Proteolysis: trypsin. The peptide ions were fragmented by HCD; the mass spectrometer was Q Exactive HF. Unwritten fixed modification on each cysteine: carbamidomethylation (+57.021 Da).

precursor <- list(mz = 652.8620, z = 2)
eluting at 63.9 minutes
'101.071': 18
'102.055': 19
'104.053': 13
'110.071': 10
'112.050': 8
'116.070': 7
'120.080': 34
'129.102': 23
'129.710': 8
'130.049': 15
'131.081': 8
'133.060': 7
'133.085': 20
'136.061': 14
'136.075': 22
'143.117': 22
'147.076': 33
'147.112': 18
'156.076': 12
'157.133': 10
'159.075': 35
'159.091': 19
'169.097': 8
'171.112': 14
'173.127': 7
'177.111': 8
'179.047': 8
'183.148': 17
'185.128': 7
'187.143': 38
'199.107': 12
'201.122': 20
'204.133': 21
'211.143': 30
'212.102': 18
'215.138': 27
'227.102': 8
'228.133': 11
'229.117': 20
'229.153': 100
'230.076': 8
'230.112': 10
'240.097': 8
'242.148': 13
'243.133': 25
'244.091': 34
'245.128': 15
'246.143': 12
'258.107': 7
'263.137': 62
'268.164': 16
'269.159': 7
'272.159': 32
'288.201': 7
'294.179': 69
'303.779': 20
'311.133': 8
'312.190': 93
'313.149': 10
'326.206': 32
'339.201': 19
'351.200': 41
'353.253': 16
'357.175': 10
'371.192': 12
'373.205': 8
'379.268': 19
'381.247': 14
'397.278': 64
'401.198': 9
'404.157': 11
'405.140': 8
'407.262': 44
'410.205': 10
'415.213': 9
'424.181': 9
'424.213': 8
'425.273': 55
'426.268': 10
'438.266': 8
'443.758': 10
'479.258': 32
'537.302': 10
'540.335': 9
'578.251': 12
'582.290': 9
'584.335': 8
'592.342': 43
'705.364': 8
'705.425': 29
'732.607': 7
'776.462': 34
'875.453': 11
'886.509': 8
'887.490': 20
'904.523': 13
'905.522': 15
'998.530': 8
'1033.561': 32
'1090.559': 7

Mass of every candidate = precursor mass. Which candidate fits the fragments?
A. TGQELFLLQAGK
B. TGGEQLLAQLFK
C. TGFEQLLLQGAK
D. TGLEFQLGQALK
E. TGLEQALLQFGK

E.

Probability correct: 0.99
Assignments:
ion	m/z
Q immonium	101.071
E immonium	102.055
F immonium	120.080
y1-H2O	129.102
a2	131.081
y1	147.112
b2	159.075
y2	204.133
b3	272.159
y3	351.200
int. LEQ	371.192
a4	373.205
b4	401.198
int. QALL	426.268
y4	479.258
b6-H2O	582.290
y5	592.342
y6	705.425
y7	776.462
y8-NH3	887.490
y8	904.523
y8 M+1	905.522
y9	1033.561